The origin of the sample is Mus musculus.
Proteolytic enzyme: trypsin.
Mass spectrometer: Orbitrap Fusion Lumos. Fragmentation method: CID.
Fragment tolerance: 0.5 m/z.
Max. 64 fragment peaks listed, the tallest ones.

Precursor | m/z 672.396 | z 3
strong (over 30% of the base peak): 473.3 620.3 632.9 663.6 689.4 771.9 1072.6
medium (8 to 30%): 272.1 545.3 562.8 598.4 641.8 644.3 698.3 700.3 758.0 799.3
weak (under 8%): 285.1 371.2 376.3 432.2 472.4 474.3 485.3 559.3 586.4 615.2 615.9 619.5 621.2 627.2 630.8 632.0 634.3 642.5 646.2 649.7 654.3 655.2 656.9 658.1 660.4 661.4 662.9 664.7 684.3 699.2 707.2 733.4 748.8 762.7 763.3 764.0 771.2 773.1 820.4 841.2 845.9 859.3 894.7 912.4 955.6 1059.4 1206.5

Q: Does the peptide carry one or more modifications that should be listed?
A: Yes, the peptide bears a TMT 6/10/11-plex tag on the N-terminus and a TMT 6/10/11-plex tag on K14.

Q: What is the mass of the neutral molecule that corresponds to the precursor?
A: 2014.166 Da. Working: subtract the proton mass 1.00728 from the m/z, then multiply by 3.

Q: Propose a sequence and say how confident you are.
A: (+229.16)-IHLAVTEMASLFPK(+229.16)
Posterior probability: 99%

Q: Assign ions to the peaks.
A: 376.3 y1; 473.3 y2; 474.3 y2 M+1; 562.8 b8 2+; 598.4 b9 2+; 620.3 y3; 621.2 y3 M+1; 632.9 b10-H2O 2+; 641.8 b10 2+; 689.4 b11-H2O 2+; 698.3 b11 2+; 733.4 y4; 771.9 b12 2+